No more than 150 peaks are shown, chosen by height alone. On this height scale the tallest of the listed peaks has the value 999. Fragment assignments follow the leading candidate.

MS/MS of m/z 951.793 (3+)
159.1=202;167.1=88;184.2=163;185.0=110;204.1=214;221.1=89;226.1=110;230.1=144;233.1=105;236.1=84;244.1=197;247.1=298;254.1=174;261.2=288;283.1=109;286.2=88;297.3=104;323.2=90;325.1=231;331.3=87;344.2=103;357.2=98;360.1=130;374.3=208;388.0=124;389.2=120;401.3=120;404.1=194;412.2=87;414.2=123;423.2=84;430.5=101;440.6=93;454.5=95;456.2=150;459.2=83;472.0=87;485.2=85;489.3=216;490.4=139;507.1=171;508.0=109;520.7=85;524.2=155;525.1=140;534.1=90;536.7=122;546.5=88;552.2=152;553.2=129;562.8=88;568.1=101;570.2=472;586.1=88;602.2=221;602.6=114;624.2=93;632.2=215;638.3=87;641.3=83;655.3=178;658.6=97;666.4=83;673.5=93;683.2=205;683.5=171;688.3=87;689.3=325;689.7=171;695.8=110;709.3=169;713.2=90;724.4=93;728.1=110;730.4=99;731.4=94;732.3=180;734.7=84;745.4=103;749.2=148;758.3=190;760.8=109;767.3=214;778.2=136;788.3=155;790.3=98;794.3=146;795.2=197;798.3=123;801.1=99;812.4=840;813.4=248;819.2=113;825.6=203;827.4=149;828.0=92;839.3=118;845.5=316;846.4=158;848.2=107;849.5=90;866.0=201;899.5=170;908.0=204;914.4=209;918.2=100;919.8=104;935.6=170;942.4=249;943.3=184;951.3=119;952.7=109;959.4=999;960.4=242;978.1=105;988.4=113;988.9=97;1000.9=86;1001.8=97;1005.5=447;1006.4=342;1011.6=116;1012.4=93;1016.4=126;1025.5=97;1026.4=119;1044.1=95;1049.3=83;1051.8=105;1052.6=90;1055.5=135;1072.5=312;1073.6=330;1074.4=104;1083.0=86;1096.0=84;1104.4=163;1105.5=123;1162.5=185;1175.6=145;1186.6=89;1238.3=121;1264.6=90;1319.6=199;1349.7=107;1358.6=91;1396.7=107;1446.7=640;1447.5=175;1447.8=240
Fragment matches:
y2: 204.1
y3: 261.2
y4: 374.3
y5: 489.3
y7: 689.3
y9: 845.5
y10: 1005.5
y12: 1175.6
y14: 1349.7
y15: 1446.7
b5: 570.2
b6: 683.2
b7: 812.4
b8: 959.4
b9: 1072.5
b20²⁺: 1083.0
y3-NH3: 244.1
y4-NH3: 357.2
y9-H2O: 827.4
y10-NH3: 988.4
b5-H2O: 552.2
b8-NH3: 942.4
b9-NH3: 1055.5
b11-NH3: 1319.6
b7 M+1: 813.4
y9 M+1: 846.4
b8-NH3 M+1: 943.3
b8 M+1: 960.4
y10 M+1: 1006.4
Suggested sequence: [Carbamidomethyl]-GPDQDIEFIYTAPSSAVC[Carbamidomethyl]GVSLDIGGK
Match confidence: 0.65
Precursor neutral mass: 2852.357 Da

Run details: The digest was prepared with trypsin. Fragmentation was carried out by HCD. MS2 resolution: low (0.5 m/z tolerance).